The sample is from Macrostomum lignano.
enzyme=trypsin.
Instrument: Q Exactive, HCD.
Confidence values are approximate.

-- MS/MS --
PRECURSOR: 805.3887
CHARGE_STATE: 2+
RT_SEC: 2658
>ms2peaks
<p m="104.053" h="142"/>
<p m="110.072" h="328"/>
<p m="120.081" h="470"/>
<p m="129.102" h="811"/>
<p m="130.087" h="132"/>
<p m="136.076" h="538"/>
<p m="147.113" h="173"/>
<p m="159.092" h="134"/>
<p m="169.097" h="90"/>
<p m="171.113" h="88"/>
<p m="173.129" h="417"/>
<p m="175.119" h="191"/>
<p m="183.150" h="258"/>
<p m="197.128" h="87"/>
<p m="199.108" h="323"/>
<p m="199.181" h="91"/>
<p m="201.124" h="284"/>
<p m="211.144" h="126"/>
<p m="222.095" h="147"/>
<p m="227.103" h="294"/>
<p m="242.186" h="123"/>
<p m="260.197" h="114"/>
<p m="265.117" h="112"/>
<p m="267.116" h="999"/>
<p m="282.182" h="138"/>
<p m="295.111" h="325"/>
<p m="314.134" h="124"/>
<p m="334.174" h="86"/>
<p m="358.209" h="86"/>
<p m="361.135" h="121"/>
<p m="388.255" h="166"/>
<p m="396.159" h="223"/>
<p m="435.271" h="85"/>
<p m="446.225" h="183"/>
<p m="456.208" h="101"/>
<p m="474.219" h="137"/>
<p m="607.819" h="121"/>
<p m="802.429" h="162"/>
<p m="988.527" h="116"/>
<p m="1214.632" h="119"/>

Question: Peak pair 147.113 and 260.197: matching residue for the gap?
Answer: Between the peaks lies a gap of 113.084, matching leucine or isoleucine (L/I), for which the residue mass is 113.084.

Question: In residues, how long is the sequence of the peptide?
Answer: 15 residues in total.

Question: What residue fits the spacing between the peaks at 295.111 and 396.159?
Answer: A residue mass of 101.048, that of threonine (T), matches the observed gap of 101.048.

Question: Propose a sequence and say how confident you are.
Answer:
1) MYTPESVADEVGAIK	99%

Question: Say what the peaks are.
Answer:
y1 +K	147.11
y2 +I	260.20
y4 +GA	388.26
y8	802.43
y10 +SV	988.53
y12 +PE	1214.63
y12++	607.82
b2 +MY	295.11
b3 +T	396.16
y1-H2O	129.10
y1-NH3	130.09
y2-H2O	242.19
a2	267.12
int. PES	314.13
M immonium	104.05
Y immonium	136.08

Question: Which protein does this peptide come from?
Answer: Proteasome subunit alpha type (BOX15_Mlig009629g1, A0A267H5G8), residues 182 to 196 (not unique: other genes encoding it, 1).